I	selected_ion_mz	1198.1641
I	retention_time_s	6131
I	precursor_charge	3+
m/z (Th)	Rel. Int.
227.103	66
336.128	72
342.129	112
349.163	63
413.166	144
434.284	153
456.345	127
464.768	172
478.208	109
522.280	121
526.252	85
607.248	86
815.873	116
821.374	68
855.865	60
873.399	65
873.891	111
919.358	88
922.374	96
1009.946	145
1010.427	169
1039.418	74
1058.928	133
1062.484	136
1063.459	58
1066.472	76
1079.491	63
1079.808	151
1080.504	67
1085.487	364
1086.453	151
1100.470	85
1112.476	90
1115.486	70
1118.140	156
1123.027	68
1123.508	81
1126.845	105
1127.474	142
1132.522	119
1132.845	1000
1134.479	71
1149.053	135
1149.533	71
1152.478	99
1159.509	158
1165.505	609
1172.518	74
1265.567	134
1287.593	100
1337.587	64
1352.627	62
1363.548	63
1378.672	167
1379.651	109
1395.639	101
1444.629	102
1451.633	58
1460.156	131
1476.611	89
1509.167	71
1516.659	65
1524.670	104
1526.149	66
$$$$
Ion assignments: b4-H3PO4 349.16 | y3 456.35 | y7++ 464.77 | b5-H3PO4 478.21 | y8++ 522.28 | b6-H3PO4 607.25 | y13-H3PO4++ 815.87 | y13-H2O++ 855.87 | y14-H3PO4++ 873.40 | y14++ 922.37 | y17-H3PO4++ 1009.95 | y17++ 1058.93 | y18-H3PO4++ 1066.47 | y18++ 1115.49 | y19-H3PO4++ 1123.03 | b11-H3PO4 1152.48 | p-H3PO4+++ 1165.51 | b12-H3PO4 1265.57 | y22-H3PO4++ 1287.59 | b12 1363.55 | b13-H3PO4 1378.67 | y24-H3PO4++ 1395.64 | y24++ 1444.63 | y11-NH3 1451.63 | y25-H3PO4++ 1460.16 | b13 1476.61 | y25++ 1509.17 | y26-H3PO4++ 1524.67
Proposed peptide: AAS[Phospho]HEESESEILISADDEMEES[Phospho]DVEEDLR[Label:13C(6)]R[Label:13C(6)] (90%)
Molecular formula: C125[13C]12H220N38O68P2S
Calculated monoisotopic mass: 3591.4524 Da
Intensity explained: 41%
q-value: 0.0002
Order taken from the database: A1-E5, S7-L12, S14-D16, D17-S22, V24-D27, L28-R30

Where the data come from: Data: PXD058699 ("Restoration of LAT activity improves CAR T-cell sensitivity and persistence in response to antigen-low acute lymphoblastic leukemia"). The origin of the sample is Homo sapiens. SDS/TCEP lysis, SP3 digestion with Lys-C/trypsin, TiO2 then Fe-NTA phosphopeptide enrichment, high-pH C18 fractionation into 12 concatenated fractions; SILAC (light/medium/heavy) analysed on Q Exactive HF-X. Conditions of this sample: strain: Jurkat (CD22BBz CAR clone) co-incubated with NALM6; material: cells; time: 15 min co-incubation; extract: phosphopeptides (TiO2 and Fe-NTA enrichment); fraction: high pH fraction 11. The digest was prepared with trypsin. The instrument in this experiment was Q Exactive HF-X; ions were fragmented by HCD.